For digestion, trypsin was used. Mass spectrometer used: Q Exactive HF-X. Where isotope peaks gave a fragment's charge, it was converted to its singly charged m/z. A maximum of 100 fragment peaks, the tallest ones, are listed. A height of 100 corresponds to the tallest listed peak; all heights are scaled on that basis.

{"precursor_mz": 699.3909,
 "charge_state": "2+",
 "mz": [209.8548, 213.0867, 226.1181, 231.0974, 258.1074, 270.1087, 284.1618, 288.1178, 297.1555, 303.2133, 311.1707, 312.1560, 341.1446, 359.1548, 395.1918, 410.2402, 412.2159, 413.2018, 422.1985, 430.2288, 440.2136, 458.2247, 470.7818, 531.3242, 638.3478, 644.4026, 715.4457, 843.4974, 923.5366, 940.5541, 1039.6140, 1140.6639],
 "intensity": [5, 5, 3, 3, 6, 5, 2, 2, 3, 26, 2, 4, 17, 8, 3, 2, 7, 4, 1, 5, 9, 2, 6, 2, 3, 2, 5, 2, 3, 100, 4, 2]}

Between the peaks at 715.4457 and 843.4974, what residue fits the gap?
They sit 128.0517 apart, and that matches glutamine (Q) (residue mass 128.0586).

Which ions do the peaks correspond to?
303.2133 y2 +KR; 531.3242 y4 +LD; 644.4026 y5 +I; 715.4457 y6 +A; 843.4974 y7 +Q; 940.5541 y8 +P; 470.7818 y8 2+; 1039.6140 y9 +V; 1140.6639 y10 +T; 258.1074 b3 +AGE; 359.1548 b4 +T; 458.2247 b5 +V; 923.5366 y8-NH3; 341.1446 b4-H2O; 440.2136 b5-H2O; 430.2288 a5; 213.0867 internal-ET-H2O; 226.1181 internal-PQ; 231.0974 internal-ET; 270.1087 internal-GET-H2O; 288.1178 internal-GET; 297.1555 internal-PQA; 410.2402 internal-PQAI; 638.3478 internal-PQAILD

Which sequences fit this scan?
AGETVPQAILDKR
Confidence: very strong
Other possibilities: -

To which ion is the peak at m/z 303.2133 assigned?
The identity of the m/z 303.2133 peak is y2: the last 2 residues (KR), charge 1+.

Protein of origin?
Elongation factor P (efp, B1XKV1, Picosynechococcus sp.), residues 56 to 68.